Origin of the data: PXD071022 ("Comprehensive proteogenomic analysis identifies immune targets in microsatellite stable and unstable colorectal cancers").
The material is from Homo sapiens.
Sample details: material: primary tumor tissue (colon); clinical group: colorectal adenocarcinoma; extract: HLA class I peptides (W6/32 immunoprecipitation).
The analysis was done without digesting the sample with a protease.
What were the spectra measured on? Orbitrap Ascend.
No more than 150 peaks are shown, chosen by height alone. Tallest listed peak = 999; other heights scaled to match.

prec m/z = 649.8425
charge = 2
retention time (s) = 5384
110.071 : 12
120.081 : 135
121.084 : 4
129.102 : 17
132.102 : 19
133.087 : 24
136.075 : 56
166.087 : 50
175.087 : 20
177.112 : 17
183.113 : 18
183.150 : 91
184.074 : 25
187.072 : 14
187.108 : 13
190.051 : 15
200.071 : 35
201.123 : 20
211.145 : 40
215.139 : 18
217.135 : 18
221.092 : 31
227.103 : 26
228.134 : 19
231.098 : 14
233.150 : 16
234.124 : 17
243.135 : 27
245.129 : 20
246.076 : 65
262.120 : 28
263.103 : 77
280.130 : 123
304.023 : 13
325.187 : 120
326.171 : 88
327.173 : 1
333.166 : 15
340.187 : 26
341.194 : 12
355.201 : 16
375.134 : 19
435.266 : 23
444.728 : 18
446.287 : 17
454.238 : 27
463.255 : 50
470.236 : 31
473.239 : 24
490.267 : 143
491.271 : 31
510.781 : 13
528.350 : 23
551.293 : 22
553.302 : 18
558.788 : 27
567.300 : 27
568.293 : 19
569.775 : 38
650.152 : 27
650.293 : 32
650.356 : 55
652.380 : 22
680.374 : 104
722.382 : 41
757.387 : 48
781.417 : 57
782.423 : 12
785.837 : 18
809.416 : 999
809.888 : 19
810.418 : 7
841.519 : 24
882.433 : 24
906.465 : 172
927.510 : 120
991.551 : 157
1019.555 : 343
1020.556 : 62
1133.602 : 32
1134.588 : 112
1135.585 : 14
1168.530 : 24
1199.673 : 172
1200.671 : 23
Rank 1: SPREPLEPLNF 99%
Modifications: none; Molecular formula: C59H91N15O18; Calculated monoisotopic mass: 1297.6667 Da; Precursor error: +2.9 ppm; Intensity explained: 62%; Bonds covered: 6 of 10; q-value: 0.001; Protein's organism: Homo sapiens
Peak identities: {"166.087": "y_1", "280.130": "y_2", "490.267": "y_4", "470.236": "b_4", "680.374": "b_6", "809.416": "b_7", "906.465": "b_8", "1019.555": "b_9", "1133.602": "b_10", "262.120": "y_2-H2O", "263.103": "y_2-NH3", "473.239": "y_4-NH3", "444.728": "b_8-H2O++", "558.788": "b_10-NH3++", "652.380": "a_6", "781.417": "a_7", "183.150": "int(PL-CO)", "211.145": "int(PL)", "215.139": "int(LE-CO)", "227.103": "int(EP)", "228.134": "int(LN)", "243.135": "int(LE)", "325.187": "int(PLN)", "340.187": "int(EPL)", "722.382": "int(PREPLE)", "120.081": "F immonium", "121.084": "F immonium iso1", "341.194": "int(EPL) iso1", "491.271": "y_4 iso1", "782.423": "a_7 iso1", "810.418": "b_7 iso1", "1020.556": "b_9 iso1"}